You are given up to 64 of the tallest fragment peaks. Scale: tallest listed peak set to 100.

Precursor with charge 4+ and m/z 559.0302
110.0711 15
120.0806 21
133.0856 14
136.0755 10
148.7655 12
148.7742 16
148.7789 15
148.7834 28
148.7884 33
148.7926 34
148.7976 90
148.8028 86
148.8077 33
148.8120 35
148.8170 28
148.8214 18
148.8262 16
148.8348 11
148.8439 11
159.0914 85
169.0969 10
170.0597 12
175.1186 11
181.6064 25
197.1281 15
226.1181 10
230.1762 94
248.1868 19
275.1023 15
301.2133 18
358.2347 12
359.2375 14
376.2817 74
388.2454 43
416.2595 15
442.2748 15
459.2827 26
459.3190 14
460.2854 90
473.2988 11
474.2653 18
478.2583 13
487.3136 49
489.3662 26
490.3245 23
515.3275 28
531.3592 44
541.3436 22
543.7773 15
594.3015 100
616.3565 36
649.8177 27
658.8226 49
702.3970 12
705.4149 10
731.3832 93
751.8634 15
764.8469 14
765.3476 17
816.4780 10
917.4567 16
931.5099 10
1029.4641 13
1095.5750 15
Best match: (+229.16)-ASVEDWETMIDTNNK(+229.16) plus a sodium ion in place of a proton (+21.982 Da), site not determined (90%)
Protein's organism: Escherichia coli; Neutral mass: 2232.092 Da
Fragment annotation: 376.2817 (y1); 490.3245 (y2); 705.4149 (y4); 478.2583 (y6++); 543.7773 (y7++); 594.3015 (y8++); 658.8226 (y9++); 751.8634 (y10++); 301.2133 (b1); 388.2454 (b2); 487.3136 (b3); 616.3565 (b4); 731.3832 (b5); 917.4567 (b6); 473.2988 (y2-NH3); 649.8177 (y9-H2O++); 459.3190 (a3); 159.0914 (Imm-W)

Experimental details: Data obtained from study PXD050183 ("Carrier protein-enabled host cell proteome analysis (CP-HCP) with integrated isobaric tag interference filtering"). The biological material was derived from Escherichia coli. Protease: trypsin. These are HCD spectra acquired on Orbitrap Fusion.